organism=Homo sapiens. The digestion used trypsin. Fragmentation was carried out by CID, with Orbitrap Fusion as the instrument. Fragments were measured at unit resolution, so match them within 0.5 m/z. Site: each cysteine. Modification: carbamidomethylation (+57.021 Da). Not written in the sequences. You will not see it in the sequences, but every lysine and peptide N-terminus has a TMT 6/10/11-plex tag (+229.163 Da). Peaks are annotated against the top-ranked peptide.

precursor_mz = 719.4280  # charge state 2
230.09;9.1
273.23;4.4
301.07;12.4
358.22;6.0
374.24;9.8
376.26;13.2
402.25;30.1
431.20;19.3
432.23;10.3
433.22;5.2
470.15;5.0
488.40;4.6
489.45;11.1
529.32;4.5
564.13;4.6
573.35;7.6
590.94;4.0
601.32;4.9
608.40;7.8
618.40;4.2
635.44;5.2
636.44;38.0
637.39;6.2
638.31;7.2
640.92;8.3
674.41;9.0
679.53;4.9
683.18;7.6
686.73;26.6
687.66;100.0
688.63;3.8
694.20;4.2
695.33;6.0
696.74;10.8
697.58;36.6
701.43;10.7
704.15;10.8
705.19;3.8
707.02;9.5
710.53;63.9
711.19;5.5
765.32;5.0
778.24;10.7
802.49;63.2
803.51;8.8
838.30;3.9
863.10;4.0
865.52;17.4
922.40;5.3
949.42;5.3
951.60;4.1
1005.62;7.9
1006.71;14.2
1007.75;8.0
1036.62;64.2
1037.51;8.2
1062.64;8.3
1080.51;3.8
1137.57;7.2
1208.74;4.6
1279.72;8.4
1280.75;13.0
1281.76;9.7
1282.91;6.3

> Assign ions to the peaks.
273.23,a1
301.07,b1
374.24,a2
376.26,y1
402.25,b2
489.45,y2
601.32,y3-17
608.40,a4
636.44,b4
637.39,b4 13C
710.53,prec-18^2+
802.49,y5
803.51,y5 13C
949.42,b7
1036.62,y7
1037.51,y7 13C
1062.64,b8
1137.57,y8

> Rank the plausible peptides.
1. ATPHPSELK (99%)

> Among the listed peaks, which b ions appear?
b1, b2, b4, b7 and b8.

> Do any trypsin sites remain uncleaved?
Missed cleavages: none.

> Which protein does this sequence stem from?
Protein scribble homolog (SCRIB, Q14160), residues 474 to 482.